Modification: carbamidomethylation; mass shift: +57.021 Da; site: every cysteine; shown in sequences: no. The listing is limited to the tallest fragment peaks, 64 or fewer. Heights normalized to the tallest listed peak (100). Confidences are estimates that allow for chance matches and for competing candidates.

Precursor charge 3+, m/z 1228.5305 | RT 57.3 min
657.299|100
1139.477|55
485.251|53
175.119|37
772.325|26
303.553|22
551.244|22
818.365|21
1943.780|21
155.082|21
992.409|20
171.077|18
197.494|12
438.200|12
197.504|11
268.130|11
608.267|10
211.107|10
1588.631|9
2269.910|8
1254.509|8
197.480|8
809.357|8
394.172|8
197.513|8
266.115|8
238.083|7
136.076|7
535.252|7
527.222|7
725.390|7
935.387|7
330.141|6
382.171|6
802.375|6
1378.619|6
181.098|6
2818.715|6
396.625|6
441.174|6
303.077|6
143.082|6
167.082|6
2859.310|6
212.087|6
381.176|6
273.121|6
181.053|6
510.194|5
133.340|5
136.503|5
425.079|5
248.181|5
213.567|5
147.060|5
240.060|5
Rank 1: GSQGSQGPAGP[Oxidation]P[Oxidation]GP[Oxidation]P[Oxidation]GPP[Oxidation]GPPGPSGGGYDFGYDGDFYR
ID confidence: 0.15
Not ruled out: GSQGSQGPAGP[Oxidation]P[Oxidation]GP[Oxidation]P[Oxidation]GPPGPP[Oxidation]GPSGGGYDFGYDGDFYR [0.15]
Same sequence; the site is what is uncertain.
Fragment annotation (first sequence):
mz,ion
175.119,y1+
485.251,y3+
657.299,y5+
772.325,y6+
935.387,y7+
992.409,y8+
1139.477,y9+
1254.509,y10+
1588.631,y14+
273.121,b3+
330.141,b4+
527.222,b6-H2O+
809.357,b10-H2O+
143.082,internal-GP[Oxidation]-CO
155.082,internal-GP
171.077,internal-GP[Oxidation]
211.107,internal-PP[Oxidation]
268.130,internal-P[Oxidation]GP
381.176,internal-P[Oxidation]P[Oxidation]GP
438.200,internal-P[Oxidation]GPP[Oxidation]G
535.252,internal-P[Oxidation]GPP[Oxidation]GP
551.244,internal-P[Oxidation]GP[Oxidation]P[Oxidation]GP
136.076,Imm-Y

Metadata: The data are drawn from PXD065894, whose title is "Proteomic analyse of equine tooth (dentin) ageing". Taxon: Equus caballus. Experimental condition: material: dentin. Digestion protease: trypsin. The experiment used Q Exactive HF as its mass spectrometer.